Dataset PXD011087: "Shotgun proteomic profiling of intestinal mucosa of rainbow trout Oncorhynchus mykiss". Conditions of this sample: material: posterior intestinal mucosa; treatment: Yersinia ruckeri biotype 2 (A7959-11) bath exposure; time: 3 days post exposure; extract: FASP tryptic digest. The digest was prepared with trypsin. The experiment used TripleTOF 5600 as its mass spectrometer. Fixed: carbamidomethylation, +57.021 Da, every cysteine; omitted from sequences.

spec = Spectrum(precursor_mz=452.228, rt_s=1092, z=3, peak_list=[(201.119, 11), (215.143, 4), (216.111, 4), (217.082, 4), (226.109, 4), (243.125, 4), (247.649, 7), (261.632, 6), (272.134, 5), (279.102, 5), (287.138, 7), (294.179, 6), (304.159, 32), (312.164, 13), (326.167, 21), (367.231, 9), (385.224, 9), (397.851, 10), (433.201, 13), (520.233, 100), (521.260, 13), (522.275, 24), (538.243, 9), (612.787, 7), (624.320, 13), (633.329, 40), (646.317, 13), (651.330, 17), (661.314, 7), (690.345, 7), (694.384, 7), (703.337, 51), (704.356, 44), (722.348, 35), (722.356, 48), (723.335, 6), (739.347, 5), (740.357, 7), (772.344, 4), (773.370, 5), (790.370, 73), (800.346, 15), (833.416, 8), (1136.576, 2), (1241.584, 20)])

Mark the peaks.
217.082 = internal-SE, 272.134 = internal-DR, 287.138 = y2-NH3, 304.159 = y2, 326.167 = b5(2+), 385.224 = b3, 433.201 = y3, 520.233 = y4, 522.275 = b4, 612.787 = y10-NH3(2+), 633.329 = y5, 651.330 = b5, 704.356 = y6, 722.356 = b6, 833.416 = y7, 1241.584 = y10

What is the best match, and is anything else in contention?
* IDRHEAISEER (very high, 99%)

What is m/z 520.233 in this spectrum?
At m/z 520.233: y4, corresponding to the last 4 residues (SEER), charge 1+.